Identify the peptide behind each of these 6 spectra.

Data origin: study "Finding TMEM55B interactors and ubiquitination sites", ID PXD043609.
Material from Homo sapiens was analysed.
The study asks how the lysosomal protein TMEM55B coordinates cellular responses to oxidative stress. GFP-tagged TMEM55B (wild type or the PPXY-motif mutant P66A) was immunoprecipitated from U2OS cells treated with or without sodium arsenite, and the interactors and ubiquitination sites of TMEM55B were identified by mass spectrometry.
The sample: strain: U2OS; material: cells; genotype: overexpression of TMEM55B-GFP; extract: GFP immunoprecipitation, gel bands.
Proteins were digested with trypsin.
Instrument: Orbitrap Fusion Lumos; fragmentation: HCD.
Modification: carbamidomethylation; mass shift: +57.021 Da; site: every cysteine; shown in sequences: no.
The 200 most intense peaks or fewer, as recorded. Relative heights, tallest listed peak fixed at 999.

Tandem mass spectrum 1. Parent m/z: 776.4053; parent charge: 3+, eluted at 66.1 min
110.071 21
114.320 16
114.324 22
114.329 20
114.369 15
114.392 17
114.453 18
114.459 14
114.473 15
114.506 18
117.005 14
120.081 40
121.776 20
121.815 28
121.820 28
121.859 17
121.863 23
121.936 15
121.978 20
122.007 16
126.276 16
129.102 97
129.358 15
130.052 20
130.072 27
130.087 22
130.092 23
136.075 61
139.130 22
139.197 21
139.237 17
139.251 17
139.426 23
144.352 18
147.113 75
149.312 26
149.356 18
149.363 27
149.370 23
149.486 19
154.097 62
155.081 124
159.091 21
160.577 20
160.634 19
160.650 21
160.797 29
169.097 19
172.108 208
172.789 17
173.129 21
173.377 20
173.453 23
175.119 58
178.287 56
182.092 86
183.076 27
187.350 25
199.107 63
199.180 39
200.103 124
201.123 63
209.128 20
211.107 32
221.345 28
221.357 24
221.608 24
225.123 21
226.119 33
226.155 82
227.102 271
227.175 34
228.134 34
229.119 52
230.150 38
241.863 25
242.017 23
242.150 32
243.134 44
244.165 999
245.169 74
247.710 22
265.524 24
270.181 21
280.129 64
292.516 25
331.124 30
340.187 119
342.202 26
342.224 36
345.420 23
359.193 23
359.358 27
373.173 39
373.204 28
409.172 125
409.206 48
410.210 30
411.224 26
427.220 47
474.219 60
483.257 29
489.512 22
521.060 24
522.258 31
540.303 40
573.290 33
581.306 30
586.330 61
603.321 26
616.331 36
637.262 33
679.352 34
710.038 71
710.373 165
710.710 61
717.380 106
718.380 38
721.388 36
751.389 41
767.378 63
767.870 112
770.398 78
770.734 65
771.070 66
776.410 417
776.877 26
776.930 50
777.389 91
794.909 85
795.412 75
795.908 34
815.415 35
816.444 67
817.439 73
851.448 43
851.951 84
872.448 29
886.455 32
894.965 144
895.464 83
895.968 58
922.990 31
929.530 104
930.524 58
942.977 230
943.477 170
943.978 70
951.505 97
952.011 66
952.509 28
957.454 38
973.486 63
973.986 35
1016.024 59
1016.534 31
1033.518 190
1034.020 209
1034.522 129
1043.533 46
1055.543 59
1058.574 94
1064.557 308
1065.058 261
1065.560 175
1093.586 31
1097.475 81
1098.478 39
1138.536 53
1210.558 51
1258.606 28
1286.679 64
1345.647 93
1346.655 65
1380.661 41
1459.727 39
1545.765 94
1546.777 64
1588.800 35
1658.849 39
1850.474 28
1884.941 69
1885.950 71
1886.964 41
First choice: QAPELSLSSQDLELVTKEDPK (firm)
Peaks accounted for:
244.165: y2
1064.557: y19++
227.102: internal PE
1065.058: y19++ 13C
1034.020: b19-H2O++ 13C
172.108: a2
1033.518: b19-H2O++
1065.560: y19++ 13C2
710.373: y19+++ 13C
894.965: y16++
1034.522: b19-H2O++ 13C2
409.172: b4-NH3
200.103: b2
340.187: internal PEL
717.380: y6
929.530: y8
129.102: y1-H2O
951.505: y17++
1058.574: y9
182.092: b2-H2O
794.909: y14++
851.951: y15++ 13C
895.464: y16++ 13C
226.155: y2-H2O
770.398: precursor-H2O+++
147.113: y1
795.412: y14++ 13C
245.169: y2 13C
710.038: y19+++
816.444: y7
771.070: precursor-H2O+++ 13C2
952.011: y17++ 13C
770.734: precursor-H2O+++ 13C
280.129: b3-NH3
1286.679: y11
201.123: internal LS
199.107: internal PE-CO
586.330: y10++
710.710: y19+++ 13C2
474.219: internal TKED
1016.024: y18++
1055.543: y19-H2O++
895.968: y16++ 13C2
1138.536: b11-H2O
229.119: internal DL
427.220: internal PELS
243.134: internal EL
851.448: y15++
1380.661: b13-H2O
751.389: y13++
540.303: internal PELSL
373.173: internal KED
230.150: internal TK
718.380: y6 13C
616.331: y5
721.388: b7-H2O
1588.800: y14
795.908: y14++ 13C2
886.455: y16-NH3++
1016.534: y18++ 13C
522.258: b5-NH3
331.124: internal SQD
952.509: y17++ 13C2
183.076: b2-NH3
342.202: internal ELV
411.224: internal APEL
359.193: y3
130.087: y1-NH3
225.123: internal EL-H2O
173.129: internal LS-CO
169.097: internal AP

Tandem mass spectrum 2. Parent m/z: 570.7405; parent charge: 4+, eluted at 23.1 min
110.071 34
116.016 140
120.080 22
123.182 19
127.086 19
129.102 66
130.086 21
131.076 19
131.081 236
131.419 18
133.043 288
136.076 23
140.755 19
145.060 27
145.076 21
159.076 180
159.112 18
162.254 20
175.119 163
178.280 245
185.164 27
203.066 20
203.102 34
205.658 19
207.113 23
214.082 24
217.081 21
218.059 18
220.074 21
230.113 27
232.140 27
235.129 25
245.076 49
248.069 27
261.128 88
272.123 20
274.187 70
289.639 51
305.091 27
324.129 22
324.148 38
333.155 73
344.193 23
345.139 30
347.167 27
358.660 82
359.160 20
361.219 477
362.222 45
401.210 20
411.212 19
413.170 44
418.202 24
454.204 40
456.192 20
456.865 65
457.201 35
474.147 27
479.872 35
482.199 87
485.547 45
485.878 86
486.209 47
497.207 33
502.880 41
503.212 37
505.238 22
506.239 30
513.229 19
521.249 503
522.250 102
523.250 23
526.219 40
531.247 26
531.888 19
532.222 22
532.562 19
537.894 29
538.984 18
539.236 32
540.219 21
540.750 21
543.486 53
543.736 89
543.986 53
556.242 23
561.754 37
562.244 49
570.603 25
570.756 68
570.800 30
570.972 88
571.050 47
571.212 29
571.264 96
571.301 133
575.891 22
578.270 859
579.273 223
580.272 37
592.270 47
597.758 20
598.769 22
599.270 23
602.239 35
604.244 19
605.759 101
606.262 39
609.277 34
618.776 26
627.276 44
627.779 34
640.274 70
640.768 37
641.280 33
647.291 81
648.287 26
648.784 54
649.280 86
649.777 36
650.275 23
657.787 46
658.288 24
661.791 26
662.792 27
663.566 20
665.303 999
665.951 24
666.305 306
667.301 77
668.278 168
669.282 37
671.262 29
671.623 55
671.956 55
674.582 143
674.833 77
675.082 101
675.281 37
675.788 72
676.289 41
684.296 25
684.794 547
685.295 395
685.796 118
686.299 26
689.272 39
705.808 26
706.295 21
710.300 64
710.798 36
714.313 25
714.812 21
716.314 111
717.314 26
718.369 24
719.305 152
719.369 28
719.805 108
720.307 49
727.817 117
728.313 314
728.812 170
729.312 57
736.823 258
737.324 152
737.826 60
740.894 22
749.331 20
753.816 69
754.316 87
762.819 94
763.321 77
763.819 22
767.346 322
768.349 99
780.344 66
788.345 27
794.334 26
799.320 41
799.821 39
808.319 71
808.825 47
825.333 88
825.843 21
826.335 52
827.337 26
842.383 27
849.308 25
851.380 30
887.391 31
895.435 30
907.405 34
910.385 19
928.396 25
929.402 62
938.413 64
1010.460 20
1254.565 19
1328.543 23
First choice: SAADHWVKDEGGDSCSGCSVR (firm)
Peaks accounted for:
665.303: y6
578.270: y5
684.794: b13++
521.249: y4
361.219: y3
685.295: b13++ 13C
767.346: b7
728.313: b14++
666.305: y6 13C
133.043: imm. C(cam)
131.081: a2
579.273: y5 13C
159.076: b2
728.812: b14++ 13C
668.278: b6
175.119: y1
719.305: b14-H2O++
685.796: b13++ 13C2
719.805: b14-H2O++ 13C
522.250: y4 13C
768.349: b7 13C
261.128: y4++
825.333: y7
482.199: b5
485.878: b14+++
647.291: y6-H2O
333.155: y6++
675.788: b13-H2O++
808.319: b15++
274.187: y2
456.865: b13+++
729.312: b14++ 13C2
826.335: y7 13C
289.639: y5++
720.307: b14-H2O++ 13C2
245.076: internal DE
808.825: b15++ 13C
486.209: b14+++ 13C
362.222: y3 13C
627.276: b12++
413.170: y7++
676.289: b13-H2O++ 13C
799.320: b15-H2O++
454.204: a5
799.821: b15-H2O++ 13C
324.148: y6-H2O++
580.272: y5 13C2
669.282: b6 13C
457.201: b13+++ 13C
110.071: imm. H
627.779: b12++ 13C
895.435: b8
345.139: b4
230.113: b3
305.091: internal CSG
248.069: internal SC
145.060: internal SG
686.299: b13++ 13C3
827.337: y7 13C2
344.193: y3-NH3
599.270: b11++ 13C
523.250: y4 13C2
324.129: internal ADH
598.769: b11++
220.074: internal SC-CO
217.081: internal DE-CO
203.066: internal DS
1010.460: b9
749.331: b7-H2O
218.059: internal GC

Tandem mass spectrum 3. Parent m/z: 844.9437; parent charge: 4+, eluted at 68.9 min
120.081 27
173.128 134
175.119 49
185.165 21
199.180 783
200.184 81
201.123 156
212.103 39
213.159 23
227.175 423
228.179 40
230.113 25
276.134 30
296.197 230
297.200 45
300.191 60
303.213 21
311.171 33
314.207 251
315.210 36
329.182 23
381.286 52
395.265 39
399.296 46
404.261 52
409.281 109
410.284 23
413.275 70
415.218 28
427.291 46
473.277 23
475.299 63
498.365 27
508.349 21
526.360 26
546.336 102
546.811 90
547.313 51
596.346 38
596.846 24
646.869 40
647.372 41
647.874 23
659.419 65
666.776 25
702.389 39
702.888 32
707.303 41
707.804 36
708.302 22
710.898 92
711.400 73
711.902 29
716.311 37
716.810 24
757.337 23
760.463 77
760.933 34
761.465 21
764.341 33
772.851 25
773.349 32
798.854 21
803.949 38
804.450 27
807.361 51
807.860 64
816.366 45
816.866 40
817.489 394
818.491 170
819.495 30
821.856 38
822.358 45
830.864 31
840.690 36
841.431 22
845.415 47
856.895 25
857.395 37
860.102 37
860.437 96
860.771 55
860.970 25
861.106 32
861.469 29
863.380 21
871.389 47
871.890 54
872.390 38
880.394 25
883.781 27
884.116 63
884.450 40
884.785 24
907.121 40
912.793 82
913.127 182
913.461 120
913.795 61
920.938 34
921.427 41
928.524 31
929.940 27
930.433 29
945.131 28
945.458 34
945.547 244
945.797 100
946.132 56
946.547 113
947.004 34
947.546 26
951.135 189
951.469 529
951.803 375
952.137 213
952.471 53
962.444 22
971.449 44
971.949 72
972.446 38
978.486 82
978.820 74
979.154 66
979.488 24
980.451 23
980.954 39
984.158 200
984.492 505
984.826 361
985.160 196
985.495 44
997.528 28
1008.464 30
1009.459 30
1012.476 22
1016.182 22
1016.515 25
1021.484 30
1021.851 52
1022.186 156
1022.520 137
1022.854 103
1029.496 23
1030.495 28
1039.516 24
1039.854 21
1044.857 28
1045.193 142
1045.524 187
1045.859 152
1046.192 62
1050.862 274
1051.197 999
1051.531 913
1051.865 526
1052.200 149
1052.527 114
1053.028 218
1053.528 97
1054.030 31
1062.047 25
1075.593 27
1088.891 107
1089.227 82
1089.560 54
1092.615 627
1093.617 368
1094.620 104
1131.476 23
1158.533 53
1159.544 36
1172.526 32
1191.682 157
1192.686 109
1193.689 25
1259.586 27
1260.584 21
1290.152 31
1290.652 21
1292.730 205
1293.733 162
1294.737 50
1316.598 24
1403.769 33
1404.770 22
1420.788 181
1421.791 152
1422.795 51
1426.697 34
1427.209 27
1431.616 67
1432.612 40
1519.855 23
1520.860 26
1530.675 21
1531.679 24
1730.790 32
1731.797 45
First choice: LLSLVDSAGQRDETGNNSVQTVFQGTLAATKR (firm)
Peaks accounted for:
1051.197: y30+++ 13C
1051.531: y30+++ 13C2
199.180: a2
1092.615: y10
951.469: y27+++ 13C
1051.865: y30+++ 13C3
984.492: y28+++ 13C
227.175: b2
817.489: y8
951.803: y27+++ 13C2
1093.617: y10 13C
984.826: y28+++ 13C2
1050.862: y30+++
314.207: b3
945.547: y9
296.197: b3-H2O
1053.028: y20-NH3++
952.137: y27+++ 13C3
1292.730: y12
984.158: y28+++
985.160: y28+++ 13C3
951.135: y27+++
913.127: y26+++ 13C
1420.788: y13
818.491: y8 13C
1293.733: y12 13C
1191.682: y11
201.123: internal LS
1022.186: y29+++ 13C
1421.791: y13 13C
1022.520: y29+++ 13C2
173.128: internal LS-CO
913.461: y26+++ 13C2
946.547: y9 13C
409.281: b4-H2O
1192.686: y11 13C
1094.620: y10 13C2
1022.854: y29+++ 13C3
546.336: y5
1053.528: y20-NH3++ 13C
860.437: y24+++ 13C
710.898: y13++
546.811: y10++
912.793: y26+++
200.184: a2 13C
760.463: y7
711.400: y13++ 13C
413.275: internal LSLV
659.419: y6
475.299: y4
884.116: y25+++ 13C
913.795: y26+++ 13C3
300.191: internal SLV
860.771: y24+++ 13C2
404.261: y3
1021.851: y29+++
1422.795: y13 13C2
547.313: y10++ 13C
1294.737: y12 13C2
175.119: y1
399.296: a4
427.291: b4
297.200: b3-H2O 13C
647.372: y12++ 13C
228.179: b2 13C
884.450: y25+++ 13C2
646.869: y12++
212.103: internal QT-H2O
702.389: y13-NH3++
803.949: y15++
596.346: y11++
860.102: y24+++
315.210: b3 13C
840.690: precursor-NH3++++
920.938: b18-NH3++
1403.769: y13-NH3
311.171: internal VQT-H2O
702.888: y13-NH3++ 13C
861.106: y24+++ 13C3
1054.030: y20-NH3++ 13C2
928.524: y9-NH3
276.134: internal FQ
819.495: y8 13C2
711.902: y13++ 13C2
861.469: y16++ 13C
415.218: internal SLVD
120.081: imm. F
1075.593: y10-NH3
498.365: a5
883.781: y25+++
804.450: y15++ 13C
947.546: y9 13C2
1520.860: y14 13C
526.360: b5
860.970: y16++
1193.689: y11 13C2
230.113: internal QT
596.846: y11++ 13C
884.785: y25+++ 13C3
1519.855: y14
647.874: y12++ 13C2
410.284: b4-H2O 13C
329.182: internal VQT
473.277: y9++
213.159: internal LV
1404.770: y13-NH3 13C
185.165: internal LV-CO
761.465: y7 13C
303.213: y2
508.349: b5-H2O

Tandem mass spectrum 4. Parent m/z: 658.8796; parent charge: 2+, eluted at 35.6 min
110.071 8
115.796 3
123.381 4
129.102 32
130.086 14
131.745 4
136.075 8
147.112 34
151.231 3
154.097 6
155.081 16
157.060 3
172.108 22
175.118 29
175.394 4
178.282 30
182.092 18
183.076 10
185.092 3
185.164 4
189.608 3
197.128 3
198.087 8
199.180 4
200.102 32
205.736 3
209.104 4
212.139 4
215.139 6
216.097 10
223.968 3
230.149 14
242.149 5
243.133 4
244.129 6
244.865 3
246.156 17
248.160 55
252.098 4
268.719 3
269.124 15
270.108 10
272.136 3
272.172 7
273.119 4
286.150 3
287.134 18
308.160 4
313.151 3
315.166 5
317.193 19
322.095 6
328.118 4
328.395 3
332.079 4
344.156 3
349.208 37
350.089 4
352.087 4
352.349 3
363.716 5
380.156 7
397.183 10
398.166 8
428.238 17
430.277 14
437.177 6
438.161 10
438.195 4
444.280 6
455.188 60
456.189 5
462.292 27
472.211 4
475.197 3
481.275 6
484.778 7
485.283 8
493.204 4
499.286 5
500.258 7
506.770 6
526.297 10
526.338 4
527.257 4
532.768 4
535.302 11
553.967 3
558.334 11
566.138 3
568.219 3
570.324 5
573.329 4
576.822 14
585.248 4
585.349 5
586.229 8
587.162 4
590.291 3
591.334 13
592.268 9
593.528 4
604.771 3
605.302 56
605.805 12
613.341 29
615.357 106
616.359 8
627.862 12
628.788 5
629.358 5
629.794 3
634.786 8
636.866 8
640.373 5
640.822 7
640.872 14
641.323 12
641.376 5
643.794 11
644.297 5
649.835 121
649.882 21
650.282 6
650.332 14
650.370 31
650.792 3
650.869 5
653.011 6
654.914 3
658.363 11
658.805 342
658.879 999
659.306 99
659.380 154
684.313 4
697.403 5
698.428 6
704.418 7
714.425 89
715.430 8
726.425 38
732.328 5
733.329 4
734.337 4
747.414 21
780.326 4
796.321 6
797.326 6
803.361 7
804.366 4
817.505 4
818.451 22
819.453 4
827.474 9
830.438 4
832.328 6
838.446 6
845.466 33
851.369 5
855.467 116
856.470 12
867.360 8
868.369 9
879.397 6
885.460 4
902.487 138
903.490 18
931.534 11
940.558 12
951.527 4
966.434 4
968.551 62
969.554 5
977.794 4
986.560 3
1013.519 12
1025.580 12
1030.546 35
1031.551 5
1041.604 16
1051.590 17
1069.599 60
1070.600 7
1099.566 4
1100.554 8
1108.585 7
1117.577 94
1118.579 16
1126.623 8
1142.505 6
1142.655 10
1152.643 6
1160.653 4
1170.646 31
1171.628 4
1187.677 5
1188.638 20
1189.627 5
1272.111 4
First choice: RNTQLLELTTK (firm)
Peaks accounted for:
658.879: precursor++
659.380: precursor++ 13C
855.467: b7
968.551: b8
1069.599: b9
248.160: y2
726.425: b6
349.208: y3
147.112: y1
129.102: y1-H2O
1170.646: b10
650.370: precursor-NH3++
613.341: b5
462.292: y4
428.238: b7++
1051.590: b9-H2O
1041.604: a9
130.086: y1-NH3
576.822: b10-H2O++
230.149: y2-H2O
591.334: y5
940.558: a8
856.470: b7 13C
535.302: b9++
526.297: b9-H2O++
1142.655: a10
827.474: a7
485.283: b8++ 13C
500.258: b4
1070.600: b9 13C
704.418: y6
484.778: b8++
698.428: a6
1152.643: b10-H2O
838.446: b7-NH3
444.280: y4-H2O
363.716: b6++
969.554: b8 13C
650.869: precursor-NH3++ 13C
585.349: a5
951.527: b8-NH3
573.329: y5-H2O
817.505: y7
1160.653: y10
344.156: internal NTQ

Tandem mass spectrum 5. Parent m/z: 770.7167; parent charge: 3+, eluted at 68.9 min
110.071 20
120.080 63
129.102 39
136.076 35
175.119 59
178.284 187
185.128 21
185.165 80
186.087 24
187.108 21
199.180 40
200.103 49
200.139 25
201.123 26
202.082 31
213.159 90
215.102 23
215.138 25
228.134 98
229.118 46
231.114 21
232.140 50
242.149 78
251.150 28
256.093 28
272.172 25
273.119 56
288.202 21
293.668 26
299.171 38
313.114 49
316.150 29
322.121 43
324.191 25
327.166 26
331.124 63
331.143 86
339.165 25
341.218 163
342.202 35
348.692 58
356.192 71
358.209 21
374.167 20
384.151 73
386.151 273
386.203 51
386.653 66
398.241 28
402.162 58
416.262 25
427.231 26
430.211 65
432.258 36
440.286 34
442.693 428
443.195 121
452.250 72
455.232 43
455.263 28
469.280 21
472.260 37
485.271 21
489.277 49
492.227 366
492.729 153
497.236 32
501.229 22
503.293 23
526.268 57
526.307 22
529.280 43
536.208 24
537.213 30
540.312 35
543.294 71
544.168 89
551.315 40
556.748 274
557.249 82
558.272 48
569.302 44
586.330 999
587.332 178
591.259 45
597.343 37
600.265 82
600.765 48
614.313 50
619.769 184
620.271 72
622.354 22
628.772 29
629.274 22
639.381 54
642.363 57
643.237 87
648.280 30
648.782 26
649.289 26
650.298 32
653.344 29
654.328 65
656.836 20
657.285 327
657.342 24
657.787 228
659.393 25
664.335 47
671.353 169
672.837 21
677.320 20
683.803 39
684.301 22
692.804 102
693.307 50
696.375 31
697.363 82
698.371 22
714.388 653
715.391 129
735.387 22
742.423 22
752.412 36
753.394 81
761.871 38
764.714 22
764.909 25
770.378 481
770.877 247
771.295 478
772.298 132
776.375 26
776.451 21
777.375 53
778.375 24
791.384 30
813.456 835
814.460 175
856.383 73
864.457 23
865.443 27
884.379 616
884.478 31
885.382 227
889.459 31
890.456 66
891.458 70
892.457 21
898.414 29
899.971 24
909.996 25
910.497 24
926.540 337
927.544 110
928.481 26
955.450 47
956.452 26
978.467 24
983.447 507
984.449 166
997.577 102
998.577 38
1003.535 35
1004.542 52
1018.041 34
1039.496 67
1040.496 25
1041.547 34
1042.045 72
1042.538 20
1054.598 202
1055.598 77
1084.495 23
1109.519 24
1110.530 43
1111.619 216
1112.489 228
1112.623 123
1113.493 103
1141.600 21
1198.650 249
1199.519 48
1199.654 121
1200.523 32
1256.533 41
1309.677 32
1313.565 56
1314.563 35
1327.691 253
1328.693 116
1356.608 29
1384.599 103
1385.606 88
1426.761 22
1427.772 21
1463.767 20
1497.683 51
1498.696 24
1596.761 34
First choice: IQNVEVNAGQFATFQCSAIGR (good)
Peaks accounted for:
242.149: b2
356.192: b3
1039.496: y9
120.080: imm. F
175.119: y1
232.140: y2
1110.530: y10
791.384: y7
455.263: b4
416.262: y4
339.165: b3-NH3
1040.496: y9 13C
503.293: y5
764.714: precursor-H2O+++

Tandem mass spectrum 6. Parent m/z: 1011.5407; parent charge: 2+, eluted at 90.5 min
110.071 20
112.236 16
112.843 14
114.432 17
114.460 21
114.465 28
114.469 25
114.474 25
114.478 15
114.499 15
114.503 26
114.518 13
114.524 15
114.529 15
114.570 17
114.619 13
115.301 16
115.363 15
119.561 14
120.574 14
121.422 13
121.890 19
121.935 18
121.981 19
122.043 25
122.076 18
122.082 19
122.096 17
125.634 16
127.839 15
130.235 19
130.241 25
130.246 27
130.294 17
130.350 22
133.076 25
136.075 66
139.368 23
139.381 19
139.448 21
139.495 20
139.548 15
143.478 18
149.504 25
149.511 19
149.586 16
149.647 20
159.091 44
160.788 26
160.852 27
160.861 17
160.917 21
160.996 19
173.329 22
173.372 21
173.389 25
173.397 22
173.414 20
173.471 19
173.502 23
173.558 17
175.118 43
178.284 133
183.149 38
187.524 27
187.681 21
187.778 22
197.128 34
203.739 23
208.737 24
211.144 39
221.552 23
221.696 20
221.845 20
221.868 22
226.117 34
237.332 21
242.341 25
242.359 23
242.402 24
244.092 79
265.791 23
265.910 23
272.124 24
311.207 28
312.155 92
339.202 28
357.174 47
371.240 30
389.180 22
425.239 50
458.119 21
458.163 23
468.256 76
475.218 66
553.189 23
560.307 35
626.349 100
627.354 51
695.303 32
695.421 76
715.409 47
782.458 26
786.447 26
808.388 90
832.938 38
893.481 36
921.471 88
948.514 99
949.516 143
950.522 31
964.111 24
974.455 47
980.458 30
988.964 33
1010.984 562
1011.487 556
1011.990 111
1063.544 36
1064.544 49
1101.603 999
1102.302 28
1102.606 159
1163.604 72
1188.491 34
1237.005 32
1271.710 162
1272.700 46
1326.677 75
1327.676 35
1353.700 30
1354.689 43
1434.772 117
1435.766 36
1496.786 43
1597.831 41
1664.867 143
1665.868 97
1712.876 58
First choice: LPVDYYGIPFAAPTALASR (firm)
Peaks accounted for:
1101.603: y11
1271.710: y13
1102.606: y11 13C
1434.772: y14
312.155: internal PVD
808.388: b7
921.471: b8
475.218: internal PVDY
136.075: imm. Y
1712.876: y16
425.239: b4
715.409: y7
175.118: y1
1597.831: y15
211.144: b2
183.149: a2
1435.766: y14 13C
893.481: a8
695.303: internal PVDYYG
786.447: y8